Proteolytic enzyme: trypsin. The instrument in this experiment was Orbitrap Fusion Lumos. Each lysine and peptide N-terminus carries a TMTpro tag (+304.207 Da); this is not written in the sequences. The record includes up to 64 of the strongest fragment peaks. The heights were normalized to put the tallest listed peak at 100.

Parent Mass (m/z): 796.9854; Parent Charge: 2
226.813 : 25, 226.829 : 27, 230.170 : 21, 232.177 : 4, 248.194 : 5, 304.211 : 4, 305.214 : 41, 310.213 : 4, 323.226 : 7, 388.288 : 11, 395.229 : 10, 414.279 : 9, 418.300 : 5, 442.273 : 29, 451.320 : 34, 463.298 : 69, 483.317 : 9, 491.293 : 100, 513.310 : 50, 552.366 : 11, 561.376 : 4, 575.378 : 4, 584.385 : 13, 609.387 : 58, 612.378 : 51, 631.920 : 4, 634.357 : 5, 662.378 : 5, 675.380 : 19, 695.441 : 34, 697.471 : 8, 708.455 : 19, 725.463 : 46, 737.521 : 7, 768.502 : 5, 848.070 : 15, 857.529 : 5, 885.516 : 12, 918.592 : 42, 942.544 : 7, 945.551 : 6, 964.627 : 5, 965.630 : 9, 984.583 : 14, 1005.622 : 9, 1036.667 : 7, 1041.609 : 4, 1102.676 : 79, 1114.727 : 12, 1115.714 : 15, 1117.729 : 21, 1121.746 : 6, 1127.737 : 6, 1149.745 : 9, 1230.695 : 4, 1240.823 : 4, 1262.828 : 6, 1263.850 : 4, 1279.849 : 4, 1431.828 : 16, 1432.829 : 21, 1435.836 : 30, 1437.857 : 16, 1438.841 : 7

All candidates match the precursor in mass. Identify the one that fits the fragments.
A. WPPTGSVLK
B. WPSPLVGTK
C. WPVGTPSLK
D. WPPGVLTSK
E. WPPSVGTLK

Choose B, WPSPLVGTK. Count of matched b and y ions: 4 for A, 12 for B, 5 for C, 4 for D and 4 for E.

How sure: 99%
Peaks accounted for: 305.214 (whole tag), 310.213 (internal PLV), 395.229 (internal PSPL), 451.320 (y1), 463.298 (a1), 491.293 (b1), 552.366 (y2), 609.387 (y3), 675.380 (b3), 708.455 (y4), 885.516 (b5), 918.592 (y6), 984.583 (b6), 1005.622 (y7), 1041.609 (b7), 1102.676 (y8)
Looks chimeric with: KIDAIIKPFK, 3+, precursor 797.19. Ions: 695.441 (y3), 965.630 (b3), 1036.667 (b4), 1127.737 (y4), 1149.745 (b5), 1240.823 (y5), 1262.828 (b6)